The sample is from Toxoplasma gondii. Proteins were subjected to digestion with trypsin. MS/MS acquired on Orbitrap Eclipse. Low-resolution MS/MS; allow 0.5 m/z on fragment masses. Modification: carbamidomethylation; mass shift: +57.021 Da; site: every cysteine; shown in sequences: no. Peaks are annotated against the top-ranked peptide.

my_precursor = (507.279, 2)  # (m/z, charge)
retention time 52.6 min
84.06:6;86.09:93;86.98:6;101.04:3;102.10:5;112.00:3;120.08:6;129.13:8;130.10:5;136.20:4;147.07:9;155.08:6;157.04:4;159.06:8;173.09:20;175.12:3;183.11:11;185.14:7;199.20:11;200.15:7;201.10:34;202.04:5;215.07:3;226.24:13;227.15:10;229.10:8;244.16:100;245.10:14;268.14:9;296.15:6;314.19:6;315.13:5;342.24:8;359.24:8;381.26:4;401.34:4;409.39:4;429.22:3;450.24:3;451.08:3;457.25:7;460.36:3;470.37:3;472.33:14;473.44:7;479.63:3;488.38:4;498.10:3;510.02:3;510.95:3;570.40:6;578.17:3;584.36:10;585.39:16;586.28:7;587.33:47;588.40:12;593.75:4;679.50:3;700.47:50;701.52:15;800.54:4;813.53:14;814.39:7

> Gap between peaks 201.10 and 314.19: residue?
gap=113.09; residue=leucine or isoleucine (L/I); residue mass=113.08

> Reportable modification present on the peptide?
No modification to report.

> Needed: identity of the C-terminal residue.
Lysine (K)

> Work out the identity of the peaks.
immonium L/I 86.09
a1 102.10
y1-H2O 129.13
y1 147.07
a2 173.09
b2-H2O 183.11
b2 201.10
y2-H2O 226.24
y2 244.16
b3-H2O 296.15
b3 314.19
y3 359.24
y4 472.33
y5-NH3 570.40
y5 587.33
y5 13C 588.40
y6 700.47
y6 13C 701.52
y7 813.53
y7 13C 814.39

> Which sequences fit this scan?
EAIIDLDPK
Estimated confidence: confident, 99%